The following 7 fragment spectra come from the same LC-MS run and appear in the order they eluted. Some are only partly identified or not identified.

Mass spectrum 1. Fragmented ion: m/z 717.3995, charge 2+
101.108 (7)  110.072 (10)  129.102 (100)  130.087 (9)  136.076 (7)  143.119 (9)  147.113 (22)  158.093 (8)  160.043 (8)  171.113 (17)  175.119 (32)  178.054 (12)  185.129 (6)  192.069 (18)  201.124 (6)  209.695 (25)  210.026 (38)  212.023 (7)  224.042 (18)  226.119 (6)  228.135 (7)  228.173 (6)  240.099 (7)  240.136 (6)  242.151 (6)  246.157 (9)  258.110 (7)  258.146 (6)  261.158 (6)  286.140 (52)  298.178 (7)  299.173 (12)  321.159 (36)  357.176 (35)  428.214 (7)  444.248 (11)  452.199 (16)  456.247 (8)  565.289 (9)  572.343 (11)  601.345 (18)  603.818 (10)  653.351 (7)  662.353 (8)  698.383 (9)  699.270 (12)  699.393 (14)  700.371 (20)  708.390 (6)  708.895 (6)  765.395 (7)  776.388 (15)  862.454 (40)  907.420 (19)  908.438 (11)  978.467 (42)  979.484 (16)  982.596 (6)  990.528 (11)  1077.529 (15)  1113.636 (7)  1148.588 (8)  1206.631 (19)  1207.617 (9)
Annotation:
| m/z | ion |
|---|---|
| 147.113 | y1 |
| 321.159 | y2 |
| 452.199 | y3 |
| 565.289 | y4 |
| 765.395 | y6 |
| 862.454 | y7 |
| 1206.631 | y10 |
| 603.818 | y10^2 |
| 653.351 | y11^2 |
| 228.173 | b2 |
| 444.248 | b4 |
| 572.343 | b5 |
| 982.596 | b9 |
| 1113.636 | b10 |
| 129.102 | y1-H2O |
| 130.087 | y1-NH3 |
| 101.108 | a1 |
| 708.390 | parent-H2O^2 |
| 708.895 | parent-NH3^2 |
| 298.178 | internal PSL |
| 428.214 | internal DKPS |
Candidate sequences:
1) KVTDKPSLLMC[+71.0371]K 90%

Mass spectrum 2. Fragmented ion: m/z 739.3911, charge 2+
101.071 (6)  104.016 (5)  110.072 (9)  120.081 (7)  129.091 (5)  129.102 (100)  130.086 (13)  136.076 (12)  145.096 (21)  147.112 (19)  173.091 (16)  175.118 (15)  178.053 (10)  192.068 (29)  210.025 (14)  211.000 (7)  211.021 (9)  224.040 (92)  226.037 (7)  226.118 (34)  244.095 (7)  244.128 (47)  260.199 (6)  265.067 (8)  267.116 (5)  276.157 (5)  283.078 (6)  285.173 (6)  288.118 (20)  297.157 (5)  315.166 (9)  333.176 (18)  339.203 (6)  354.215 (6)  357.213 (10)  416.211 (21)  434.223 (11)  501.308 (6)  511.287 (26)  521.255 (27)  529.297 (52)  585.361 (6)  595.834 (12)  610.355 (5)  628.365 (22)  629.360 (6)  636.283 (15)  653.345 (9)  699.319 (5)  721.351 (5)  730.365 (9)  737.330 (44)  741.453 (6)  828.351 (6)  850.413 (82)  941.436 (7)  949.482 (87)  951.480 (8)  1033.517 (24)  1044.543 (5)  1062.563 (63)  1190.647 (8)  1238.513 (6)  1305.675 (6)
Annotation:
| m/z | ion |
|---|---|
| 147.112 | y1 |
| 276.157 | y2 |
| 333.176 | y3 |
| 434.223 | y4 |
| 521.255 | y5 |
| 636.283 | y6 |
| 737.330 | y7 |
| 850.413 | y8 |
| 949.482 | y9 |
| 1062.563 | y10 |
| 595.834 | y11^2 |
| 1305.675 | y12 |
| 653.345 | y12^2 |
| 173.091 | b2 |
| 288.118 | b3 |
| 416.211 | b4 |
| 529.297 | b5 |
| 628.365 | b6 |
| 741.453 | b7 |
| 129.102 | y1-H2O |
| 130.086 | y1-NH3 |
| 315.166 | y3-H2O |
| 511.287 | b5-H2O |
| 610.355 | b6-H2O |
| 145.096 | a2 |
| 244.128 | internal DK |
| 357.213 | internal DKL |
Candidate sequences:
1) TADKLVLTDSTGEK 99%
Mods: none; Precursor error: +0.3 ppm; Bonds covered: 12 of 13; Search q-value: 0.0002; Order not fixed by the main ion series: T1-A2

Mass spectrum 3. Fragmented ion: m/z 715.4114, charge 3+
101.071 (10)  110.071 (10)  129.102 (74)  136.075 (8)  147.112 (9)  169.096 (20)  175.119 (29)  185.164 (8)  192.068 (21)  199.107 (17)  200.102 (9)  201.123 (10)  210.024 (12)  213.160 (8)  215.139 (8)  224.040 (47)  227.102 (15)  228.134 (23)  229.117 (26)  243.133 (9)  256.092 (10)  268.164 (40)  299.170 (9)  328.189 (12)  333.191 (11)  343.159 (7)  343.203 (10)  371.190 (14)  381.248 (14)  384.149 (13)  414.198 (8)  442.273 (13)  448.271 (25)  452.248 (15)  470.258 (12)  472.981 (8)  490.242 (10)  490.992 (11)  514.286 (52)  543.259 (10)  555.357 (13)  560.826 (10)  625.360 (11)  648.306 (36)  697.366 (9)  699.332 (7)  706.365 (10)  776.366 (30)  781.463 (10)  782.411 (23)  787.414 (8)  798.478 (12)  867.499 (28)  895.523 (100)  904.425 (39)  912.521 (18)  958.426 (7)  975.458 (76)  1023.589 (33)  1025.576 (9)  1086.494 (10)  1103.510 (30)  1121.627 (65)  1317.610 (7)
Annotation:
| m/z | ion |
|---|---|
| 175.119 | y1 |
| 343.203 | y3 |
| 442.273 | y4 |
| 555.357 | y5 |
| 798.478 | y8 |
| 895.523 | y9 |
| 448.271 | y9^2 |
| 1121.627 | y11 |
| 243.133 | b2 |
| 299.170 | b5^2 |
| 782.411 | b7 |
| 1023.589 | b9 |
| 560.826 | b10^2 |
| 781.463 | y8-NH3 |
| 215.139 | a2 |
| 268.164 | internal VAP |
| 381.248 | internal LVAP |
| 452.248 | internal KPEP |
Candidate sequences:
1) LETRPANIKPEPGSVLVAPR 99%
Mods: none; Precursor error: +0.5 ppm; Bonds covered: 11 of 19; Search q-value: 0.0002; Order not fixed by the main ion series: L1-E2, T3-P5, A6-N7, I8-K9, G13-V15, A18-P19
Probably mixed in: IDVQAQQGTWER (2+, m/z 715.86): b2 229.117, y3 490.242, y5 648.306, y6 776.366, y7 904.425, y8 975.458, y9 1103.510, y11 1317.610

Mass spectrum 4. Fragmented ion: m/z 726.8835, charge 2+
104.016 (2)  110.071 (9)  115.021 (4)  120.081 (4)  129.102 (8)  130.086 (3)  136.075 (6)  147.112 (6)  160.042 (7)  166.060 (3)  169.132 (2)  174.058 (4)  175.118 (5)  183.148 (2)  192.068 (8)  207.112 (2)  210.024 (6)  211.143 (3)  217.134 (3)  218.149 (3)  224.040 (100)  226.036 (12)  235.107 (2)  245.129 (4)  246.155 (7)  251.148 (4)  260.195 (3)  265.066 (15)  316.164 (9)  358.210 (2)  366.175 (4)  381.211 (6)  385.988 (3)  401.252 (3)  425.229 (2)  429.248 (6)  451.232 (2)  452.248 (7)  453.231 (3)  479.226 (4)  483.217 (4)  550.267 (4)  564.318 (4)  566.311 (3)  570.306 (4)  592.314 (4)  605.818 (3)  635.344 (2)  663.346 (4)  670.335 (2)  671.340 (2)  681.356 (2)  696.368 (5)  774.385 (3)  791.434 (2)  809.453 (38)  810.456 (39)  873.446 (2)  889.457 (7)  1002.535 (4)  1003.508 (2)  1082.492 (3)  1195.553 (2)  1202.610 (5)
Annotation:
| m/z | ion |
|---|---|
| 175.118 | y1 |
| 246.155 | y2 |
| 774.385 | y6 |
| 873.446 | y7 |
| 1202.610 | y10 |
| 670.335 | y11^2 |
| 251.148 | b2 |
| 366.175 | b3 |
| 110.071 | Imm-H |
| 136.075 | Imm-Y |
Candidate sequences:
1) IHDTLVHYLDAR 90%
Mods: none; Precursor error: +0.2 ppm; Bonds covered: 7 of 11; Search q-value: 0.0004; Order not fixed by the main ion series: T4-L5, H7-D10

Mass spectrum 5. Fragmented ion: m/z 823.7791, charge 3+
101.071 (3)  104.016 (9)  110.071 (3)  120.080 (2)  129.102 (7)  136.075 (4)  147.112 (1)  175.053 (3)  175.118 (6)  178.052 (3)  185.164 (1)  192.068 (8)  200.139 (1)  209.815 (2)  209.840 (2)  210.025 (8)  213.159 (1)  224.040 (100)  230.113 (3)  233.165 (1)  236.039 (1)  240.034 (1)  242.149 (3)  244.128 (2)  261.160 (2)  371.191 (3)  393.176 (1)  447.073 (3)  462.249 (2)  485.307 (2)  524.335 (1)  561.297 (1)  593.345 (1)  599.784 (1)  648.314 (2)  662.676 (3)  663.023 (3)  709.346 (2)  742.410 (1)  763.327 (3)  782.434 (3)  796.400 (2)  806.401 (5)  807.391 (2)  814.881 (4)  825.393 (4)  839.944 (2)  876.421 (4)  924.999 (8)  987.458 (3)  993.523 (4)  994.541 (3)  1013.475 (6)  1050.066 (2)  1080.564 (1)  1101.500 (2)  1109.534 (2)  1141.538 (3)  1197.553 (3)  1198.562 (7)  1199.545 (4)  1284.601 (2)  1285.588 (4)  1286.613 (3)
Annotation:
| m/z | ion |
|---|---|
| 175.118 | y1 |
| 524.335 | y4 |
| 782.434 | y14^2 |
| 839.944 | y15^2 |
| 924.999 | y17^2 |
| 993.523 | y18^2 |
| 1050.066 | y19^2 |
| 242.149 | b2 |
| 371.191 | b3 |
| 101.071 | Imm-Q |
| 110.071 | Imm-H |
Candidate sequences:
1) LQELHGIDVVTPVSADRDIVHR 90%
Mods: none; Precursor error: +0.8 ppm; Bonds covered: 8 of 21; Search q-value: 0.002; Order not fixed by the main ion series: L1-Q2, G6-I7, V9-D18, I19-H21

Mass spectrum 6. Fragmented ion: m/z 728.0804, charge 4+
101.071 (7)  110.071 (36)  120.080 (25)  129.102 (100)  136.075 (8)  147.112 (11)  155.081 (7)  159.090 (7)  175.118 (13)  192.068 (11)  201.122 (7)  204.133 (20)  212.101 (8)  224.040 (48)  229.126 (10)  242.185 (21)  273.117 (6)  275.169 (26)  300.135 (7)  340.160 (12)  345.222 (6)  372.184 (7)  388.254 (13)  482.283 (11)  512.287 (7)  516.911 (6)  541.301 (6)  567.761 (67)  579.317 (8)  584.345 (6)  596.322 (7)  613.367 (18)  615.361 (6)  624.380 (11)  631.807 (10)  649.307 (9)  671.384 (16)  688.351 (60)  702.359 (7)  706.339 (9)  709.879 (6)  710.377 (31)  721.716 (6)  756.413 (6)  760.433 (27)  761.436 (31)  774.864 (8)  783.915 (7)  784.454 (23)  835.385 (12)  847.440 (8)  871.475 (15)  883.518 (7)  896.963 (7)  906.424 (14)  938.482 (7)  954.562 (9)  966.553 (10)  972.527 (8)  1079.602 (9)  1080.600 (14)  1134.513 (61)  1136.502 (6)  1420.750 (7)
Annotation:
| m/z | ion |
|---|---|
| 175.118 | y1 |
| 345.222 | y3 |
| 482.283 | y4 |
| 706.339 | y12^2 |
| 774.864 | y13^2 |
| 516.911 | y13^3 |
| 101.071 | Imm-Q |
| 110.071 | Imm-H |
| 120.080 | Imm-F |
| 136.075 | Imm-Y |
| 159.090 | Imm-W |
Candidate sequences:
1) MVDFHGWMM(ox)PLHYGSQIDEHHAVR 20%
2) MVDFHGWM(ox)MPLHYGSQIDEHHAVR 20%
3) M(ox)VDFHGWMMPLHYGSQLDEHHAVR 10%
4) M(ox)VDFHGWMMPLHYGSQIDEHHAVR 5%
5) something else 45%
Probably mixed in: KLNSAVFPGGQGGPLMHVIAGK (3+, m/z 726.73): y1 147.112, y2 204.133, b2 242.185, y3 275.169, y4 388.254, b6 613.367, y6 624.380, b7 760.433, y11 1079.602

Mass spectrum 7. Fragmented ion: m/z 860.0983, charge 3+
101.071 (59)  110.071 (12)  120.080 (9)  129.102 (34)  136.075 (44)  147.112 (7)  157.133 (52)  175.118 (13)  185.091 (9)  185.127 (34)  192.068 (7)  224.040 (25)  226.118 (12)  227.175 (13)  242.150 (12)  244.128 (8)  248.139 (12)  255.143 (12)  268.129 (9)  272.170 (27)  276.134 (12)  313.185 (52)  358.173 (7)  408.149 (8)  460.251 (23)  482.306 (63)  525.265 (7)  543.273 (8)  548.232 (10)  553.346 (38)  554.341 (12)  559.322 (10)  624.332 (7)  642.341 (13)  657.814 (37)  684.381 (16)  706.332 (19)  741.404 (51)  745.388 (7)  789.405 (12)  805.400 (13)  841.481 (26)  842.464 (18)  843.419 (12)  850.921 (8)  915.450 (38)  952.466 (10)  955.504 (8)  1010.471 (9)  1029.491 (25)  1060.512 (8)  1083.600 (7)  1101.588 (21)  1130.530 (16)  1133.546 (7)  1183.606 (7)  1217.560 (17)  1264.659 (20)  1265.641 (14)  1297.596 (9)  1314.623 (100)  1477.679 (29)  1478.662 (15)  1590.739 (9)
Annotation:
| m/z | ion |
|---|---|
| 175.118 | y1 |
| 272.170 | y2 |
| 482.306 | y4 |
| 553.346 | y5 |
| 684.381 | y6 |
| 741.404 | y7 |
| 915.450 | y8 |
| 1029.491 | y9 |
| 1130.530 | y10 |
| 1217.560 | y11 |
| 1314.623 | y12 |
| 657.814 | y12^2 |
| 1477.679 | y13 |
| 1010.471 | y18^2 |
| 1133.546 | y20^2 |
| 185.127 | b2 |
| 313.185 | b3 |
| 460.251 | b4 |
| 559.322 | b5 |
| 745.388 | b7 |
| 1101.588 | b10 |
| 1264.659 | b11 |
| 255.143 | y2-NH3 |
| 1297.596 | y12-NH3 |
| 850.921 | y15-H2O^2 |
| 157.133 | a2 |
| 185.091 | internal PS |
| 242.150 | internal LQ |
| 244.128 | internal DK |
| 248.139 | internal QF-CO |
| 276.134 | internal QF |
| 101.071 | Imm-Q |
| 120.080 | Imm-F |
| 136.075 | Imm-Y |
Candidate sequences:
1) ALQFVDADKLYPSTNC[+71.0371]GMAPLPR 90%

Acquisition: The digesting enzyme was trypsin. These spectra were measured on Q Exactive HF.